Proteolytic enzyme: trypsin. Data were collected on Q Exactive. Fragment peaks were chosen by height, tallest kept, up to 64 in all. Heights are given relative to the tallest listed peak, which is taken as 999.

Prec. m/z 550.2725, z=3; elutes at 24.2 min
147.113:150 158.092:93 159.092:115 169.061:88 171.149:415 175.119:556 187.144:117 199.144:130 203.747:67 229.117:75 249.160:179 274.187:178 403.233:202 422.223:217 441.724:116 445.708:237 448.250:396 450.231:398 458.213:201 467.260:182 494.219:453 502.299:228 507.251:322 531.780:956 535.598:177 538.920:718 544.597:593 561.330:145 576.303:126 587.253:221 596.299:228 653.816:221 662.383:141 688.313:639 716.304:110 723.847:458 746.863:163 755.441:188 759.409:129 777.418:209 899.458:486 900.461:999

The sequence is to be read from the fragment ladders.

Precursor m/z 550.2725 at 3+ works out to 1647.796 Da neutral mass.

y series read C-terminus first; origin at water plus a proton (19.018):
y1 175.119: +156.101 = R
y2 274.187: +99.068 = V
y4 448.250: +174.063 = a mass that would fit A + C, or S + S
y5 561.330: +113.080 = L/I
y6 662.383: +101.053 = T
y7 777.418: +115.035 = D
From the final y ion to the whole peptide (MH+): 871.38 = a gap, not read here

b-ion series, N-terminus onward, starting at 1.007 (a proton):
b? 458.213: +457.206 = a gap, not read here
b? 587.253: +129.040 = E
b? 716.304: +129.051 = E

Between the cleavages of b 716.304 and y 777.418, by the precursor mass: 156.09 = R

Putting the steps together: [457.206 Da]EERDTL[174.063 Da]VR. This is not a full sequence. Each L may be isoleucine.

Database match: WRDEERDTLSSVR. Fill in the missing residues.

Gap 457.206 -> WRD (457.207)
Gap 174.063 -> SS (174.064)
Peptide mass: 1647.796 Da (calculated).

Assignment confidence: firm, 99%
Peak identities: 175.119 [y1], 274.187 [y2], 448.250 [y4], 561.330 [y5], 662.383 [y6], 777.418 [y7], 467.260 [y8²⁺], 531.780 [y9²⁺], 596.299 [y10²⁺], 653.816 [y11²⁺], 458.213 [b3], 587.253 [b4], 716.304 [b5], 494.219 [b7²⁺], 688.313 [b11²⁺], 158.092 [y1-NH3], 759.409 [y7-H2O], 544.597 [parent-NH3³⁺], 159.092 [W immonium]